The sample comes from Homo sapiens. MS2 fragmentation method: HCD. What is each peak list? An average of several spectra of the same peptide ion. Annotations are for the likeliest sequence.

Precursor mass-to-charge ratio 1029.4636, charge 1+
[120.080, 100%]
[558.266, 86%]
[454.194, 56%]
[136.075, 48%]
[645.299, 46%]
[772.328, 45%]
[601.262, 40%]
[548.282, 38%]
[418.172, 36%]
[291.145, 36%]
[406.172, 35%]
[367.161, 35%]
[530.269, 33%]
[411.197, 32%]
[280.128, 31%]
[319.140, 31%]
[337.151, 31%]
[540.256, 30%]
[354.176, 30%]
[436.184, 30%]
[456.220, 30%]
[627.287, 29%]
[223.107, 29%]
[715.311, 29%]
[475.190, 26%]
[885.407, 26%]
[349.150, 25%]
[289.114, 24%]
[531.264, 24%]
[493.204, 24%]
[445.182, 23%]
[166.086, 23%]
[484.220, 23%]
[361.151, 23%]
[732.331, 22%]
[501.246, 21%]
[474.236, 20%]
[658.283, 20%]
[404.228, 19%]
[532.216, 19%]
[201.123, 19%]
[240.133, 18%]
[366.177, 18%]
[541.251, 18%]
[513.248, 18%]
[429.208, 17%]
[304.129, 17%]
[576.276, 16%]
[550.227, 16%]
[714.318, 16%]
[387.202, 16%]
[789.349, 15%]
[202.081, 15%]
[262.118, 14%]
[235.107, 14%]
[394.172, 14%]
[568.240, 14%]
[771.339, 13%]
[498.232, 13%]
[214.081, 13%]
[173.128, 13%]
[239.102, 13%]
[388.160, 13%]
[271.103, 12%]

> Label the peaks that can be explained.
Imm-F at 120.080, y1+ at 166.086, internal SGG at 202.081, y2+ at 223.107, y3-H2O+ at 262.118, y3+ at 280.128, internal SSGG at 289.114, internal GGGF at 319.140, y4-H2O+ at 349.150, y4+ at 367.161, b6-H2O+ at 411.197, b6+ at 429.208, y5+ at 454.194, a7+ at 548.282, b7-H2O+ at 558.266, b7+ at 576.276, y6+ at 601.262, b8-H2O+ at 645.299, y7+ at 658.283, y8+ at 715.311, b9-H2O+ at 732.331, y9+ at 772.328, b10-H2O+ at 789.349, y10+ at 885.407

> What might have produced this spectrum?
{"GSLGGGFSSGGF": 0.99}

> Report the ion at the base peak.
The peak at m/z 120.080 is Imm-F: the immonium ion of phenylalanine.

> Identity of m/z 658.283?
Peak at m/z 658.283, assigned y7+: the last 7 residues (GFSSGGF), charge 1+.

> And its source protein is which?
Keratin, type I cytoskeletal 10 (KRT10, P13645), residues 41 to 52.

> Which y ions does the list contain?
y1, y2, y3, y4, y5, y6, y7, y8, y9 and y10.